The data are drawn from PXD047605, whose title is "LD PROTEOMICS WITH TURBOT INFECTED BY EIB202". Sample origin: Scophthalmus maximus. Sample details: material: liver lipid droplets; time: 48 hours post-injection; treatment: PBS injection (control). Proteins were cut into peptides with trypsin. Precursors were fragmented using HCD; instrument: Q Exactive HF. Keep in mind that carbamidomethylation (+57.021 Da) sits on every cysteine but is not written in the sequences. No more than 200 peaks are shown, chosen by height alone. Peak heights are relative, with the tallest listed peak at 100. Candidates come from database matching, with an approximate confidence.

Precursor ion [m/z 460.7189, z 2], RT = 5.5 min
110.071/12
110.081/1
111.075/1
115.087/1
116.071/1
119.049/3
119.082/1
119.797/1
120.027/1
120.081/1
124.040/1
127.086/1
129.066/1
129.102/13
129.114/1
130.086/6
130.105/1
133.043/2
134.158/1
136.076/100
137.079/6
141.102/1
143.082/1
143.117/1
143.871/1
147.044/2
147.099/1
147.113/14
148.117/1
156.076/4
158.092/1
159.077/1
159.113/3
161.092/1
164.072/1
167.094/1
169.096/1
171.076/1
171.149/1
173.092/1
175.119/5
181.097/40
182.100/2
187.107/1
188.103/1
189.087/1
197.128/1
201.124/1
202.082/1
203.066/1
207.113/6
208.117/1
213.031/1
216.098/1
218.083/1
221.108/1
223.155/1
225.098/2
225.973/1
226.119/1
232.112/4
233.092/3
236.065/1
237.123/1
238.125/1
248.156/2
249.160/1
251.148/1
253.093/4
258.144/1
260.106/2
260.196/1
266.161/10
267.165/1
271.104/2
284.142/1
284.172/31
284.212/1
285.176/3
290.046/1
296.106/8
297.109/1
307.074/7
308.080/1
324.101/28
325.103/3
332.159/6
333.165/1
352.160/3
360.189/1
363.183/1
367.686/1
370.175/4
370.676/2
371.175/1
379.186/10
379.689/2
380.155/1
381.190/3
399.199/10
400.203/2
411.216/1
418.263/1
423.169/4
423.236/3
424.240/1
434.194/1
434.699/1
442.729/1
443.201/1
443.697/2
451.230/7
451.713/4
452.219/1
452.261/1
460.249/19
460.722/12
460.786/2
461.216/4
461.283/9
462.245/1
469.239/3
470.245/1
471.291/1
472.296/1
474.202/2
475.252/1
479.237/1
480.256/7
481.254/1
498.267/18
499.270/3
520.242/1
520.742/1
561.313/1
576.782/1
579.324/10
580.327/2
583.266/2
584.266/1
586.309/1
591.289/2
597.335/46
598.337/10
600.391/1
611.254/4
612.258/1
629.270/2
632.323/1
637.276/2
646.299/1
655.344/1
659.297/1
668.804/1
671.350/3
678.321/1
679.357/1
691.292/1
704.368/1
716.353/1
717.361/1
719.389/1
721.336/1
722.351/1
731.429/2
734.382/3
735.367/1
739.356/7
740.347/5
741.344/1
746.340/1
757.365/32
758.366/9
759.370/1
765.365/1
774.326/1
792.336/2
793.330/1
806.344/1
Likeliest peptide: YCVVDHK
ID confidence: secure, 99%
Calculated mass: 919.4222 Da
Backbone bonds with an ion: 6 of 6
Marked peaks: 147.113 y1, 284.172 y2, 399.199 y3, 498.267 y4, 597.335 y5, 757.365 y6, 379.186 y6 2+, 324.101 b2, 423.169 b3, 774.326 b6, 129.102 y1-H2O, 130.086 y1-NH3, 266.161 y2-H2O, 381.190 y3-H2O, 480.256 y4-H2O, 579.324 y5-H2O, 739.356 y6-H2O, 296.106 a2, 451.713 precursor-H2O 2+, 225.098 int DH-CO, 232.112 int CV-CO, 253.093 int DH, 260.106 int CV, 352.160 int VDH, 451.230 int VVDH, 474.202 int CVVD, 110.071 Imm-H, 133.043 Imm-C(cam), 136.076 Imm-Y, 111.075 Imm-H M+1, 130.105 y1-H2O M+1, 137.079 Imm-Y M+1, 148.117 y1 M+1, 267.165 y2-H2O M+1, 285.176 y2 M+1, 297.109 a2 M+1, 325.103 b2 M+1, 379.689 y6 2+ M+1, 400.203 y3 M+1, 481.254 y4-H2O M+1, 499.270 y4 M+1, 580.327 y5-H2O M+1, 598.337 y5 M+1, 758.366 y6 M+1, 759.370 y6 M+2